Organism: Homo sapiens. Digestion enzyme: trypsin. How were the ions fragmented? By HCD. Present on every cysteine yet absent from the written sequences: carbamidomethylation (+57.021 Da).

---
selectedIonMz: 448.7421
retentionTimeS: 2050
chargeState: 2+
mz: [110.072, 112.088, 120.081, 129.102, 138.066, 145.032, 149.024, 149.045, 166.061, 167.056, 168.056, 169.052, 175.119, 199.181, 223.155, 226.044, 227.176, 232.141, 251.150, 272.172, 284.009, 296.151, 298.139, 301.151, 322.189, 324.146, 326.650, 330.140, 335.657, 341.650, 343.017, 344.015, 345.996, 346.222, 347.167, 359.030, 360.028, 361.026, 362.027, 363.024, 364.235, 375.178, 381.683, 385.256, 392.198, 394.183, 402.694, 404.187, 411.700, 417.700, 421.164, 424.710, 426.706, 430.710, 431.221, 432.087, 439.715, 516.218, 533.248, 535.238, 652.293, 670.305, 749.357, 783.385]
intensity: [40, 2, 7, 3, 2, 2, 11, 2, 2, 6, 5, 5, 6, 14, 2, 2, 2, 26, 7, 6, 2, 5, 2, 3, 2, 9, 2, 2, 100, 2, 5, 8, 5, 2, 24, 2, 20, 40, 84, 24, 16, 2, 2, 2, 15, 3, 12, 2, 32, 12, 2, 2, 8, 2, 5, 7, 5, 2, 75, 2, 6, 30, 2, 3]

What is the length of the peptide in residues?
It contains 7 residues.

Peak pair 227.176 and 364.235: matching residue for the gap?
Between the peaks lies a gap of 137.059, matching histidine (H), for which the residue mass is 137.059.

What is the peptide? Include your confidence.
LLHWN(deam)GR, confident

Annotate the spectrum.
y5²⁺: 335.657
y4: 533.248
imm. H: 110.072
y5: 670.305
y2: 232.141
y3: 347.167
b3: 364.235
y6²⁺: 392.198
a2: 199.181
internal-HW: 324.146
internal-LH: 251.150
y1: 175.119
internal-HW-CO: 296.151
y6: 783.385
b3-H2O: 346.222
internal-LH-CO: 223.155
b2: 227.176
imm. R-NH3: 112.088
y4-NH3: 516.218
y3-NH3: 330.140

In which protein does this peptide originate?
Glycosyltransferase 8 domain-containing protein 2 (GLT8D2, Q9H1C3), residues 311 to 317.

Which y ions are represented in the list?
y1, y2, y3, y4, y5 and y6.